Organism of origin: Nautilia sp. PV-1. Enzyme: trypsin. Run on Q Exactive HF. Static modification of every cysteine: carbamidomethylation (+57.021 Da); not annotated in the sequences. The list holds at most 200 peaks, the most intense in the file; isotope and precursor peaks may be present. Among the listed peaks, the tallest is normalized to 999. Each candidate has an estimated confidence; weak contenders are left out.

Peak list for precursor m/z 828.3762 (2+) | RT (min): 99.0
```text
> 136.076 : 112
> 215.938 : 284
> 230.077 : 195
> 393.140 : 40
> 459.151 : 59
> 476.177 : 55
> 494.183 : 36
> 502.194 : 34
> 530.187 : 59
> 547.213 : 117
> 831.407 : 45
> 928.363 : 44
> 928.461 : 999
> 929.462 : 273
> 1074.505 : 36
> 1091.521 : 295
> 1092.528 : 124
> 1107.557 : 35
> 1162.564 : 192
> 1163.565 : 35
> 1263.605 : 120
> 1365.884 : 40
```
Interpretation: DNYTAYPGWEGNIR (prob. 90%)
Monoisotopic mass: 1654.7376 Da | Precursor mass error: +0.2 ppm | Intensity explained: 83% | Protein match: DJ-1 (NAMH_0568, B9L8M6) | Measured neutral mass: 1654.738 Da | Order taken from the database: D1-N2, G8-R14
Fragment ions: y8 (928.461) | y9 (1091.521) | y8 isotope (929.462) | b2 (230.077) | y10 (1162.564) | y9 isotope (1092.528) | y11 (1263.605) | b5-H2O (547.213) | imm(Y) (136.076) | b4-H2O (476.177) | y7 (831.407) | b3 (393.140) | b4 (494.183) | y9-NH3 (1074.505) | y10 isotope (1163.565)